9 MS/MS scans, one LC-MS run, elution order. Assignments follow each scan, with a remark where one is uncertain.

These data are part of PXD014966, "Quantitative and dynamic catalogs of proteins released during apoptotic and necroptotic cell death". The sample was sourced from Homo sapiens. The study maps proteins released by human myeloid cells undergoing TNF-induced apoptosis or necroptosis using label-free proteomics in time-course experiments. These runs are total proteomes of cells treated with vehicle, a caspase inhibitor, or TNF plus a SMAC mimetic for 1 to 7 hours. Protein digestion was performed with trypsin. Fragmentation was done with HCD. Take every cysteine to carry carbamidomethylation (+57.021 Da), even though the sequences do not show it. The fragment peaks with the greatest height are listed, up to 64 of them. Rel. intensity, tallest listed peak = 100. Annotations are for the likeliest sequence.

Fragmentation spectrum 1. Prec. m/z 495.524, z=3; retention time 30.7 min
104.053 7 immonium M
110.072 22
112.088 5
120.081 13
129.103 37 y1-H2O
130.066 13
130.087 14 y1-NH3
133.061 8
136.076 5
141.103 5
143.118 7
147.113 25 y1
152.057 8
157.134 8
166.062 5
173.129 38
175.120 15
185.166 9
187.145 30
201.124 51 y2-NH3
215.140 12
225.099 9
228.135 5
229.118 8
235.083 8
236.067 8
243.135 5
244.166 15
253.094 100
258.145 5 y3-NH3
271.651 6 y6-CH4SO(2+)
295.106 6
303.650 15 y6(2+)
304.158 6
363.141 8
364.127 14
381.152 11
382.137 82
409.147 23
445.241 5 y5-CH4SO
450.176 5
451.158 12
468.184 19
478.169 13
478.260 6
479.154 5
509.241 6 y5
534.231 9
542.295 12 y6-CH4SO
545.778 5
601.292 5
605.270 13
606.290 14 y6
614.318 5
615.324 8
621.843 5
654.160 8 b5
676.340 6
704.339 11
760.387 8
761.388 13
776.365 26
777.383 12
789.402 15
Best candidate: DQDLEPGAPSM[+15.9949]GAK with an iron(III) ion in place of three protons (+52.911 Da); the site is not settled - tentative, 40%

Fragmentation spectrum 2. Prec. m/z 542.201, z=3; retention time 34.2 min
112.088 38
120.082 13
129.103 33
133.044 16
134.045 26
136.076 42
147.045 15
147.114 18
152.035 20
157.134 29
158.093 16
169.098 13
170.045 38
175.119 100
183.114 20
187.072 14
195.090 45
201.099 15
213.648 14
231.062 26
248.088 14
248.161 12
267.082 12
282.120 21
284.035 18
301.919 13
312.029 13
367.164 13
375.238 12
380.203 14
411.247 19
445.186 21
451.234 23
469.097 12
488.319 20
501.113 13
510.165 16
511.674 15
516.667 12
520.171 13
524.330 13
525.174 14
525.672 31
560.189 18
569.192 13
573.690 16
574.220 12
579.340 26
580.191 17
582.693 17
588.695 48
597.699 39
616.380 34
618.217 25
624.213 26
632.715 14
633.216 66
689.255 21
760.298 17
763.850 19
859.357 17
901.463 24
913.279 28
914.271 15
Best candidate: no peptide assigned

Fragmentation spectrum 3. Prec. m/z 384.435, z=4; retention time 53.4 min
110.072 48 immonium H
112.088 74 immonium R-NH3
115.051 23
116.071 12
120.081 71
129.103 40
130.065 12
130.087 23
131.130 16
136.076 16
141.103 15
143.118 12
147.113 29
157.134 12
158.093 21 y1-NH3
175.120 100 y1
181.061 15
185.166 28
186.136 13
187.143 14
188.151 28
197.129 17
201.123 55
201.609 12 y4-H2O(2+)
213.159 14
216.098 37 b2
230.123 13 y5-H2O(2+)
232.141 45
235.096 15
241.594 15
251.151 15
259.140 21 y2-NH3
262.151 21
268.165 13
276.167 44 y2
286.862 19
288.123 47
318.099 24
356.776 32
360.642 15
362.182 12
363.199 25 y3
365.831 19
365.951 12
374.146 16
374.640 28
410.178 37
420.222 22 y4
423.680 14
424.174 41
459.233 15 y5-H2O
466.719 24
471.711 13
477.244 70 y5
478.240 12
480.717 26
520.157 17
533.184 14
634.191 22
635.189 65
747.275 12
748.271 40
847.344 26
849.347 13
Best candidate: SQIHDIVLVGGSTR with an iron(III) ion in place of three protons (+52.911 Da) (unlocalised) - fairly confident, 90%

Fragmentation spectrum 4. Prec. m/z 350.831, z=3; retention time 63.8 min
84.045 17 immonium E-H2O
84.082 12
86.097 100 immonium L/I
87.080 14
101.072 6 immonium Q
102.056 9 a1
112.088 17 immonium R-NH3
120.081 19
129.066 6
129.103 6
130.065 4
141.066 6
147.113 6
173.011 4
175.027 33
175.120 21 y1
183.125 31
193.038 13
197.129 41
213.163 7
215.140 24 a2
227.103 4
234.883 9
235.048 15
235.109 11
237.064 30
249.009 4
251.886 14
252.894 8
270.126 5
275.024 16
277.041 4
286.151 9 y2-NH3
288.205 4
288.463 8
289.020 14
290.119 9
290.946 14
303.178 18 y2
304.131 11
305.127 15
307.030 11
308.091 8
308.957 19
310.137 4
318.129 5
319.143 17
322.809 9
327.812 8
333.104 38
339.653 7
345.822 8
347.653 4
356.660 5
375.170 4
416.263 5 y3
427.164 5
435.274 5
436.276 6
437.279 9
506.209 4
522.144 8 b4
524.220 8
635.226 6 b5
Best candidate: ELPELLQR and an iron(III) ion in place of three protons (+52.911 Da), position not fixed by the fragments - tentative, 45%

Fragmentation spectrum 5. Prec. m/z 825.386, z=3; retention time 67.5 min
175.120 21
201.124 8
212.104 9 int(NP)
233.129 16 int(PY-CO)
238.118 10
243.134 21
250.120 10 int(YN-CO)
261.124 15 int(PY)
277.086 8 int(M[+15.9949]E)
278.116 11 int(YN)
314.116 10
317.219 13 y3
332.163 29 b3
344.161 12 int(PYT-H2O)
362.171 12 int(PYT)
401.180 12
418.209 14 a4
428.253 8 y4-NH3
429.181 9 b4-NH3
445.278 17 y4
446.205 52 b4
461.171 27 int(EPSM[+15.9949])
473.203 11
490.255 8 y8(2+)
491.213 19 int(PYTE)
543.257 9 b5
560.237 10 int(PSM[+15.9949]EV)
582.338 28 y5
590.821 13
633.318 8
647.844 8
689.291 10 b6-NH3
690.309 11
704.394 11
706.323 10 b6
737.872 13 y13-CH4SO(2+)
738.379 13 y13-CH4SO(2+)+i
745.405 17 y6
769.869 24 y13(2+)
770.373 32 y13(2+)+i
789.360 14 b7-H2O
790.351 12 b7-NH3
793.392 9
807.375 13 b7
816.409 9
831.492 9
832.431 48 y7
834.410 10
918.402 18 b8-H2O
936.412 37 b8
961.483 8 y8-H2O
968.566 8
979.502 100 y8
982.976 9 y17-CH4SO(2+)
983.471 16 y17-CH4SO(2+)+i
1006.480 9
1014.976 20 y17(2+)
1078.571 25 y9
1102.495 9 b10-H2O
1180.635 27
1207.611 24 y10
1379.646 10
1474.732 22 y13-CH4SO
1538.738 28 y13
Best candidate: PAYNPYTEPSM[+15.9949]EVFSYHQGLK - confident, 98%

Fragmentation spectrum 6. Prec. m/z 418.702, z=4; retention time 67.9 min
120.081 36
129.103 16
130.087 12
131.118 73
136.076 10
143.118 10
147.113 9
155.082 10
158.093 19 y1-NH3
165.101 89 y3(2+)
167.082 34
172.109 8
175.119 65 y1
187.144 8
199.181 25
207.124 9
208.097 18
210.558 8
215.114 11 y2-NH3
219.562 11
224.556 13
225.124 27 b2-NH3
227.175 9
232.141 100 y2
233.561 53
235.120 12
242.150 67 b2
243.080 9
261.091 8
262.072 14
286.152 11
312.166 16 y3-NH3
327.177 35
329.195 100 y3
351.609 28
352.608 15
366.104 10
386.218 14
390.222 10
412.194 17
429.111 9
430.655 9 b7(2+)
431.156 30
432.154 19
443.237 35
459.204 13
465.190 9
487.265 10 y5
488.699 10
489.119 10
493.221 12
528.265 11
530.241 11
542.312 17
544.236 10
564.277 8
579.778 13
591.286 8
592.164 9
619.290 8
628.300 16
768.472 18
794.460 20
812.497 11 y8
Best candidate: LQMEAPHIIVGTPGR, carrying an iron(III) ion in place of three protons (+52.911 Da) at an undetermined site - tentative, 40%

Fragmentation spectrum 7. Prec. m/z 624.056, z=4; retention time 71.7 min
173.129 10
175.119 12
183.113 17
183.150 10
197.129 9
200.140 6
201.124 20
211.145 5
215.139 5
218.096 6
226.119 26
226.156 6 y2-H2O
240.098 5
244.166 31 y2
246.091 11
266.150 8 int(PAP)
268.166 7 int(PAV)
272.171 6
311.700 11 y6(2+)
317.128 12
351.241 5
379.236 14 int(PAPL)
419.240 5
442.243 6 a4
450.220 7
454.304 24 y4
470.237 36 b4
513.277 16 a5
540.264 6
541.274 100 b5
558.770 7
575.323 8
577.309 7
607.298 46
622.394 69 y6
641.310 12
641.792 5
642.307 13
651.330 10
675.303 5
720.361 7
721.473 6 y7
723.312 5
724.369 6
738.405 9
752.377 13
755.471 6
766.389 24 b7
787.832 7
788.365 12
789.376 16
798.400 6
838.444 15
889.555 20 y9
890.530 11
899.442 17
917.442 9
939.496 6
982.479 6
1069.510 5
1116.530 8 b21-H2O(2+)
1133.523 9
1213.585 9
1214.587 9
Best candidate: RSPEAPQPVIAM[+15.9949]EEPAVPAPLPK with an iron(III) ion in place of three protons (+52.911 Da) (unlocalised) - tentative, 40%

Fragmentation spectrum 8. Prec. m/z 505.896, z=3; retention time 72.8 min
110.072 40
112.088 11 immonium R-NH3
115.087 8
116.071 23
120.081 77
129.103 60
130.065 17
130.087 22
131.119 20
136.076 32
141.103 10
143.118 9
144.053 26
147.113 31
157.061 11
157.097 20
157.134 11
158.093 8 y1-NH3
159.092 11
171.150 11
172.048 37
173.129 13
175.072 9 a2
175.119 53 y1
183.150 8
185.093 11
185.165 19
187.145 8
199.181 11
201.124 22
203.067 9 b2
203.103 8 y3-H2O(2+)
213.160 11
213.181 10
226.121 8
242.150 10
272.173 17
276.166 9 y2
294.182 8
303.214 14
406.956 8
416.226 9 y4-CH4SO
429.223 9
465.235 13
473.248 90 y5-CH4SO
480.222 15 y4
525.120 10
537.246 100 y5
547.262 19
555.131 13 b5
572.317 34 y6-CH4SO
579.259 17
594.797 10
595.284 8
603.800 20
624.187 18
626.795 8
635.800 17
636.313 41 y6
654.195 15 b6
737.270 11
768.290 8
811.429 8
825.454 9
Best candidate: SDIGEVILVGGM[+15.9949]TR with an iron(III) ion in place of three protons (+52.911 Da) (unlocalised) - fairly confident, 90%

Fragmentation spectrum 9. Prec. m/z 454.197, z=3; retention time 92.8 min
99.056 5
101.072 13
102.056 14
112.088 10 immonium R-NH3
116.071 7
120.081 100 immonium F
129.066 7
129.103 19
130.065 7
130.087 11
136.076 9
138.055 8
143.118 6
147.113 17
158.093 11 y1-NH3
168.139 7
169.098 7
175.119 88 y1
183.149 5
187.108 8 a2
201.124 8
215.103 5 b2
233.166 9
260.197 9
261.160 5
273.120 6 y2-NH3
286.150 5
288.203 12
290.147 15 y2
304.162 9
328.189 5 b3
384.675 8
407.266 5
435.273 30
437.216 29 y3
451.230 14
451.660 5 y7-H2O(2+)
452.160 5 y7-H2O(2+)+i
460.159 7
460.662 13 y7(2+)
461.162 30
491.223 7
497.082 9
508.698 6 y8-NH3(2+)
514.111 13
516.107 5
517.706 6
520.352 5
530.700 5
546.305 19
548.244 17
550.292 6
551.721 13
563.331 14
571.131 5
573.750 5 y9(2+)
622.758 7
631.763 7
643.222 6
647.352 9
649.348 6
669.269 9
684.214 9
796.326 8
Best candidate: VDIIPGFEFDR plus an iron(III) ion in place of three protons (+52.911 Da), site not determined - fairly confident, 90%